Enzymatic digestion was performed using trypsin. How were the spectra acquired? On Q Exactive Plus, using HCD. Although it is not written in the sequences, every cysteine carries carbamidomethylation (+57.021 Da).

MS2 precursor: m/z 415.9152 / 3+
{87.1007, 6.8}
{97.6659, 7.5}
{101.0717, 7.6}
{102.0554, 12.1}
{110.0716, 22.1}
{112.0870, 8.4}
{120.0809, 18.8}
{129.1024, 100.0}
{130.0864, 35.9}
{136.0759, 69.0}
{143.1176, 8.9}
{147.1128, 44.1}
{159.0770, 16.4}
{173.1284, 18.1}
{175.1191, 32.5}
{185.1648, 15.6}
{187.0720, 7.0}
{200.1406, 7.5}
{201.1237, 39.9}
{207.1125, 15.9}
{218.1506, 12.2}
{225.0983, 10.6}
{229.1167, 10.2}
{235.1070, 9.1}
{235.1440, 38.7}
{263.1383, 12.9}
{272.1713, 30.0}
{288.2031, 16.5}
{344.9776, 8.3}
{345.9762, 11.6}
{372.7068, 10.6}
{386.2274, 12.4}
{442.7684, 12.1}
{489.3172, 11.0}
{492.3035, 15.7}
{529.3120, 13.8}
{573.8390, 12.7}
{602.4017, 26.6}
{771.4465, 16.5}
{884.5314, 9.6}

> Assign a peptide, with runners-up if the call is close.
VYVINKKEPR
Reliability: near certain, 99%

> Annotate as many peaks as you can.
102.0554 -> imm(E), 112.0870 -> imm(R-NH3), 136.0759 -> imm(Y), 175.1191 -> y1+, 235.1440 -> a2+, 263.1383 -> b2+, 272.1713 -> y2+, 386.2274 -> y6++, 442.7684 -> y7++, 492.3035 -> y8++, 529.3120 -> y4+, 573.8390 -> y9++, 771.4465 -> y6+, 884.5314 -> y7+

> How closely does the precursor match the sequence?
Expected m/z 415.9153; deviation -0.3 ppm.

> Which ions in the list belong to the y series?
y1, y2, y4, y6, y7, y8 and y9.